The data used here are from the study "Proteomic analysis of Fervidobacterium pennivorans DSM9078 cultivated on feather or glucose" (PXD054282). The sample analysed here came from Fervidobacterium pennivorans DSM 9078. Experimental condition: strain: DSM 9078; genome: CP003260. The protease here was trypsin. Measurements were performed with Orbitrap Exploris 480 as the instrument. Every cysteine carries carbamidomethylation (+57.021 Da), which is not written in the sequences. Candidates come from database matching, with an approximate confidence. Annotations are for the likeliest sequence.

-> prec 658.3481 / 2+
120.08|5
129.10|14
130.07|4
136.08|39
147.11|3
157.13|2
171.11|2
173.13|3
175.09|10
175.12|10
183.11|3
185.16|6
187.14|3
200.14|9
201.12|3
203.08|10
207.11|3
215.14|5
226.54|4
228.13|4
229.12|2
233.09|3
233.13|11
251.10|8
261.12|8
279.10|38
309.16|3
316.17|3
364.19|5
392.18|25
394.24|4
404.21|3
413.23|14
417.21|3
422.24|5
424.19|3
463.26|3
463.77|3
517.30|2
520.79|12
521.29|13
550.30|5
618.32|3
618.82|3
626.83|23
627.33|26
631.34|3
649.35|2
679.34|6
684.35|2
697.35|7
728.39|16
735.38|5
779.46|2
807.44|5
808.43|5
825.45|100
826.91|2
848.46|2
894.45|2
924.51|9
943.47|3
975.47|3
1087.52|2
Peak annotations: y1 at 147.11; y3 at 404.21; y4 at 517.30; y5 at 631.34; y6 at 728.39; y7 at 825.45; y7^2 at 413.23; y8 at 924.51; b2 at 279.10; b3 at 392.18; y1-H2O at 129.10; y7-H2O at 807.44; y7-NH3 at 808.43; a2 at 251.10; a3 at 364.19; int NI-CO at 200.14; int DI-CO at 201.12; int NI at 228.13; int DI at 229.12; int PPN at 309.16; int PPNI at 422.24; int PPNIQ at 550.30; int PPNIQE at 679.34; imm Y at 136.08
Possible sequences: {"YDIVPPNIQEK": "confident, 99%"}
Chemical formula: C60H94N14O19
Explained intensity: 59%
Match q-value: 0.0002
Precursor neutral mass: 1314.682 Da
Residues whose order the peaks leave open: Y1-D2, Q9-E10